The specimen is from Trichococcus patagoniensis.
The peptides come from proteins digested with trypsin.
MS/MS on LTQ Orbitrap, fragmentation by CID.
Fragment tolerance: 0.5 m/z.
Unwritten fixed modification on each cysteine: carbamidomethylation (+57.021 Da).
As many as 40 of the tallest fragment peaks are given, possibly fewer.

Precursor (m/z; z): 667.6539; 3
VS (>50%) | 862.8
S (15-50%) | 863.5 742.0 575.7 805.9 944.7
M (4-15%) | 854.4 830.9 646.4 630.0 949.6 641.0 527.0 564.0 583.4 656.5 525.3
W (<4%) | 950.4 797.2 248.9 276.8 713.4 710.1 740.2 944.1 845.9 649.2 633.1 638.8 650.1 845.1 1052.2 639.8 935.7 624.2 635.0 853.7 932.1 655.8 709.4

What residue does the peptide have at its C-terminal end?
Lysine, symbol K.

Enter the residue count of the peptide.
Length: 17 residues.

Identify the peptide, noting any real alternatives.
- LYNQGM[Oxidation]ILGENNEKM[Oxidation]SK [99%]

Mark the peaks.
ion	m/z
y15++	862.8
y13++	742.0
y15+++	575.7
y14++	805.9
y16++	944.7
y16+++	630.0
b8	949.6
y9++	527.0
y10++	583.4
y12++	713.4

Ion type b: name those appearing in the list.
b8.

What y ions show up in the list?
y9, y10, y12, y13, y14, y15 and y16.

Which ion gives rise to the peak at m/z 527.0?
The peak at m/z 527.0 belongs to y9++, i.e. the last 9 residues (GENNEKMSK), charge 2+.

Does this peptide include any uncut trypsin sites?
Uncut after K14; total 1.